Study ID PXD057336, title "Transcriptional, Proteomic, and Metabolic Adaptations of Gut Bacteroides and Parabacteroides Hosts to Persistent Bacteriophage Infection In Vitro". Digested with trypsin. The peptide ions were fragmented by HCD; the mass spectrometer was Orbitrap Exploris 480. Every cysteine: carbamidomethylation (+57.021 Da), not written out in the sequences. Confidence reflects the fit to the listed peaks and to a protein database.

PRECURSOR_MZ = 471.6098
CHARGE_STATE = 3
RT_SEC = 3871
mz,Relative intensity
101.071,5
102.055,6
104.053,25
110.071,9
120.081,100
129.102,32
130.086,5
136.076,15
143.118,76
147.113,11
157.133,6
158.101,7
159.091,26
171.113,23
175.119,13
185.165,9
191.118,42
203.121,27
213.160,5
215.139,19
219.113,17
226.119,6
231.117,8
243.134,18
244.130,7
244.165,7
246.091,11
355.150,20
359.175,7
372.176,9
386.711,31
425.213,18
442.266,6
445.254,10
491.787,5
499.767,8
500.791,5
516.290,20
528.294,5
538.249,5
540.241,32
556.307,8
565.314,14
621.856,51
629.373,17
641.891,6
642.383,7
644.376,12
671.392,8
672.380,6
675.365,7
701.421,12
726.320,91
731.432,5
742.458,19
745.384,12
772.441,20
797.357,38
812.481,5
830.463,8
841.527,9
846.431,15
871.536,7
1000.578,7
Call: AVLEEVKGRADLL (50%) or AVLEEVKGRADLI (50%)
The I/L forms fit the peaks equally well.
Observed mass: 1411.808 Da
Labelled peaks for the first candidate:
102.055: Imm-E
143.118: a2+
171.113: b2+
491.787: b9++
500.791: y9++
556.307: y10-H2O++
565.314: y10++
621.856: y11++
644.376: y6+
671.392: y12++
871.536: y8+
1000.578: y9+